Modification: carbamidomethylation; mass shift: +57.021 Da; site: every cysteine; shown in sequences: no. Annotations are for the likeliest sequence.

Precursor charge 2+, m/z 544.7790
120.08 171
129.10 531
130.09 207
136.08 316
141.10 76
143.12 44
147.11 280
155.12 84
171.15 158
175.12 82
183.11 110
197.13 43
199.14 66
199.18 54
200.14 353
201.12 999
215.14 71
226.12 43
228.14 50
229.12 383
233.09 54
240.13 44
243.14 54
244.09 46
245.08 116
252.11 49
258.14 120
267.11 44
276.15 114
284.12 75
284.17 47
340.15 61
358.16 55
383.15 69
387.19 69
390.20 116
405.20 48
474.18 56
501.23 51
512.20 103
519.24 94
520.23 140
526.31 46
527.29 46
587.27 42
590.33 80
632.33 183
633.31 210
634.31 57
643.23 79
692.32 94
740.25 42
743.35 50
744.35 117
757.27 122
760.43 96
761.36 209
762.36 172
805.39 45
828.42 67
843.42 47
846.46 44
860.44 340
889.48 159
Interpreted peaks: 147.11 y1, 276.15 y2, 390.20 y3, 519.24 y4, 632.33 y5, 761.36 y6, 860.44 y7, 229.12 b2, 129.10 y1-H2O, 130.09 y1-NH3, 258.14 y2-H2O, 501.23 y4-H2O, 743.35 y6-H2O, 744.35 y6-NH3, 843.42 y7-NH3, 201.12 a2, 215.14 internal EI-CO, 243.14 internal EI, 244.09 internal EN
Peptide matches:
1) DIVEIENEK 99%
Mods: none | Molecular formula: C46H77N11O19 | Matched intensity: 50% | Backbone bonds with an ion: 7 of 8 | Measured neutral mass: 1087.543 Da
Apparently also in the isolation window: MNHEMNIELDEEK [z=3] - 383.15 b3, 405.20 y3, 512.20 b4, 520.23 y4, 633.31 y5, 643.23 b5, 757.27 b6

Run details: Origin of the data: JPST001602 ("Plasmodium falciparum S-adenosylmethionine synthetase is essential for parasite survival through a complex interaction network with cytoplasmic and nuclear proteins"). Conditions of this sample: organism: Plasmodium falciparum; strain: NF54; extract: streptavidin pull-down of biotinylated proteins; method: nanoLC-MS/MS Orbitrap Exploris 480 DDA positive mode. Digestion: trypsin. Fragmentation used: HCD.